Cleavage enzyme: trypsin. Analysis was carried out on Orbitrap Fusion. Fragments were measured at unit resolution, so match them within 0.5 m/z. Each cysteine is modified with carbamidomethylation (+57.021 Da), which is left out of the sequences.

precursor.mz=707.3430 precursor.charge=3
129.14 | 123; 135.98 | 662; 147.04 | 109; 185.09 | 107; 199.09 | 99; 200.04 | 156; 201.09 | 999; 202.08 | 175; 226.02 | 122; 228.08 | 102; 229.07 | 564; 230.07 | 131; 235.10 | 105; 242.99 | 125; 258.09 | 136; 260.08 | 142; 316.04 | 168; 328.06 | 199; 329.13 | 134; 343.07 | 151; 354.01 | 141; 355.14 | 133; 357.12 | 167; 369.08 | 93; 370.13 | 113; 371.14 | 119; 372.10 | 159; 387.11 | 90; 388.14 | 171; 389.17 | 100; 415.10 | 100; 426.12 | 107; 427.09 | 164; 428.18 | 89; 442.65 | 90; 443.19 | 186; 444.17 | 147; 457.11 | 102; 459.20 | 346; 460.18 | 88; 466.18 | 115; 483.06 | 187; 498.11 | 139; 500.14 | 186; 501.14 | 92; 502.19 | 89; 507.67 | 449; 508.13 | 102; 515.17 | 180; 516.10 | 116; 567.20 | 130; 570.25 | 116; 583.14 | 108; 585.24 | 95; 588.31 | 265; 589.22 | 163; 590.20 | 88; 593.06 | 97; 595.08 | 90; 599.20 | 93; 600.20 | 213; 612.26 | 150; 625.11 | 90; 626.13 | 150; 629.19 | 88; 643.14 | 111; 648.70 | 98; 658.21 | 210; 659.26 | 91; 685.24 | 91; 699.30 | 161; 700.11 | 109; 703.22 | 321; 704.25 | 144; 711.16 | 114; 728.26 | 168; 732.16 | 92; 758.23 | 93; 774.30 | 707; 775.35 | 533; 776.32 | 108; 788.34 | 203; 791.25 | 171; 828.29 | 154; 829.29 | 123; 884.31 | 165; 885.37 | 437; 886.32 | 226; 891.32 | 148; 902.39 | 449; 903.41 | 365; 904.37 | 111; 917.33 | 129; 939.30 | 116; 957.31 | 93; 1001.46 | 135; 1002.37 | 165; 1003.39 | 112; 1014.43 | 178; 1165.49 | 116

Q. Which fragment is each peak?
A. {"immonium Y": 135.98, "y1": 147.04, "a2": 201.09, "b2": 229.07, "y2": 260.08, "b3": 328.06, "y3-H2O": 370.13, "y3-NH3": 371.14, "y3": 388.14, "b4": 457.11, "y4": 459.20, "y4 M+1": 460.18, "y5-H2O": 570.25, "y5": 588.31, "y6-H2O": 685.24, "b6": 699.30, "y6": 703.22, "y6 M+1": 704.25, "y7": 774.30, "b7": 828.29, "y8-NH3": 885.37, "y8-NH3 M+1": 886.32, "y8": 902.39, "b8-NH3": 939.30, "y9": 1001.46}

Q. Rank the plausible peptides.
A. DIVENQEQYVQADEAQIK
Posterior probability: 0.99
Also possible: none found